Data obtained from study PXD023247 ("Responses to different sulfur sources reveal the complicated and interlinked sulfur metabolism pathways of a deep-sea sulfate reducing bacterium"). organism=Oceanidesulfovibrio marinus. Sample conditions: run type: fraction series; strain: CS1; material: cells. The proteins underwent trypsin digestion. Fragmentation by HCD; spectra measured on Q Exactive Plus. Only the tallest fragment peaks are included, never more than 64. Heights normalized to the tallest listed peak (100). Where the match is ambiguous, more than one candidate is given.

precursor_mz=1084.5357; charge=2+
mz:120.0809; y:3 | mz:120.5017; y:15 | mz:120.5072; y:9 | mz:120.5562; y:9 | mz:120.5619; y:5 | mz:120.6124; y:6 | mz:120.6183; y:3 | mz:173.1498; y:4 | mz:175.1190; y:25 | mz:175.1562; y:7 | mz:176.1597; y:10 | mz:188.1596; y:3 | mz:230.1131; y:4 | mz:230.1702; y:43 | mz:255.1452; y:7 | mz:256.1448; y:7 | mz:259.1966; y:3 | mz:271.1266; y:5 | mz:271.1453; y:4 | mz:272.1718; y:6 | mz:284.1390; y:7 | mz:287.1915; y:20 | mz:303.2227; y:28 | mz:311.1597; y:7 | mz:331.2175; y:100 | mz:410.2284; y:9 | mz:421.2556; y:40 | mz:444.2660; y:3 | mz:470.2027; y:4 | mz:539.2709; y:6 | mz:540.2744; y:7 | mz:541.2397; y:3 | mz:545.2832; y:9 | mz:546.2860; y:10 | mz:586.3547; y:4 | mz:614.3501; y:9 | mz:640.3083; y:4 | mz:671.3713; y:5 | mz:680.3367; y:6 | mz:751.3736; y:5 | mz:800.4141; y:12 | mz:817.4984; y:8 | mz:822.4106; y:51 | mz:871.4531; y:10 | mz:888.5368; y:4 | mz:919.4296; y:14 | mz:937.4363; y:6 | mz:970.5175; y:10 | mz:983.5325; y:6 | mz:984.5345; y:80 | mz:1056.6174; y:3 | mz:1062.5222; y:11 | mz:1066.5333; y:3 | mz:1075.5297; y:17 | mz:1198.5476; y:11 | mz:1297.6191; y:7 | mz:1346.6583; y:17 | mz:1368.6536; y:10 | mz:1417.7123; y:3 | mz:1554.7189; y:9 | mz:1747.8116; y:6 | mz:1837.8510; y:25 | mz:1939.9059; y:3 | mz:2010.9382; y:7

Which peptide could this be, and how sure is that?
[TMT6plex]-TPWGEAVNFDAAGSDFVR
Probability: 0.99

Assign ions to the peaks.
y1 175.1190, y3 421.2556, y6 680.3367, y7 751.3736, y8 822.4106, y9 937.4363, y11 1198.5476, y12 1297.6191, y13 1368.6536, y15 1554.7189, y17 1837.8510, y17^2 919.4296, b1 331.2175, b3 614.3501, b4 671.3713, b5 800.4141, b6 871.4531, b7 970.5175, b10 1346.6583, b15 1747.8116, y12-H2O^2 640.3083, a1 303.2227, a3 586.3547, precursor-H2O^2 1075.5297, PW-CO internal 256.1448, PW internal 284.1390, PWGE internal 470.2027, PWGEA internal 541.2397, imm F 120.0809, whole tag 230.1702

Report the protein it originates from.
Malto-oligosyltrehalose trehalohydrolase (treZ, A0ABX6NFE9), residues 237 to 254.

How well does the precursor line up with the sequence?
Taking 1084.5341 as the calculated m/z, the error equals +1.4 ppm.